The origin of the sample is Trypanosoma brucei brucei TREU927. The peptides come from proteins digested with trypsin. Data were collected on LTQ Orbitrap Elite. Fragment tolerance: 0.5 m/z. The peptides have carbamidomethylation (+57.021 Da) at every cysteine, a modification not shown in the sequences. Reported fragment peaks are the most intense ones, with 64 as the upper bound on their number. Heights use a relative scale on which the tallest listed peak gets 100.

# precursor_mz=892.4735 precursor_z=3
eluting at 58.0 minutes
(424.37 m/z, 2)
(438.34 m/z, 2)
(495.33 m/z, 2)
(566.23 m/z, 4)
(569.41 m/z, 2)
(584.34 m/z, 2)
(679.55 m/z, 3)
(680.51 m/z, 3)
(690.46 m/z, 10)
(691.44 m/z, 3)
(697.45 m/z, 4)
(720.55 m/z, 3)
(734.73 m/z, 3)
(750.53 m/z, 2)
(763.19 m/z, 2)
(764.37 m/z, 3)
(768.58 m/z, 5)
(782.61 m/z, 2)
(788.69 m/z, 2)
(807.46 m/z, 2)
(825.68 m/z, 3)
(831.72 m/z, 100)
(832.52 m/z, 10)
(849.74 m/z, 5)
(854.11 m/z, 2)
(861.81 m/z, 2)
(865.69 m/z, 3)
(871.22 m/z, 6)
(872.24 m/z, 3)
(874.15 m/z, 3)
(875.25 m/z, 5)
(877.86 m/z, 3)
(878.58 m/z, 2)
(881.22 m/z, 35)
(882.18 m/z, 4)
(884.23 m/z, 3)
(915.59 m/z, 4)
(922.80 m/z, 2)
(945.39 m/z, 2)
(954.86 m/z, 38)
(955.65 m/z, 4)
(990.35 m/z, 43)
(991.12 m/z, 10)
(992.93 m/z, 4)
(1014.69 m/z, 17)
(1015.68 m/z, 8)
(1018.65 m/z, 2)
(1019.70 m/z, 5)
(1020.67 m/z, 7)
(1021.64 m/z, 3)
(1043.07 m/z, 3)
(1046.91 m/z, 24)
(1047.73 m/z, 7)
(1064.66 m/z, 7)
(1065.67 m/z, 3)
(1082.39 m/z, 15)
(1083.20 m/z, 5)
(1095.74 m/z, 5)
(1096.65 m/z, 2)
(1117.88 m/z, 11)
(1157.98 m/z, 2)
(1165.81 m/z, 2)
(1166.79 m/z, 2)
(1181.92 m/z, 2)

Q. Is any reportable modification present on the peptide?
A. Yes, report oxidation on M9.

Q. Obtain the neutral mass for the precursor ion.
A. Neutral mass: 2674.399 Da; formula: (m/z − 1.00728) × 3.

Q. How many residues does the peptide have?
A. Residue count: 25.

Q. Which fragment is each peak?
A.
  734.73 y(13)^2
  831.72 y(15)^2 +PP
  881.22 y(16)^2 +V
  954.86 y(17)^2 +M[+15.9949]
  990.35 y(18)^2 +A
  1046.91 y(19)^2 +L
  1082.39 y(20)^2 +A
  1117.88 y(21)^2 +A
  1181.92 y(22)^2 +Q
  584.34 b(6)
  768.58 b(8) +LA
  915.59 b(9) +M[+15.9949]
  1014.69 b(10) +V
  424.37 b(4)-H2O
  495.33 b(5)-H2O
  679.55 b(7)-H2O
  1015.68 b(10) isotope

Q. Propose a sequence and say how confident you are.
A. EALQAALAM[+15.9949]VPPGFEVADVPRPPQR (prob. 0.99)

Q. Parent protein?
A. Uncharacterized protein (Tb11.01.3500, Q383B7), residues 79 to 103.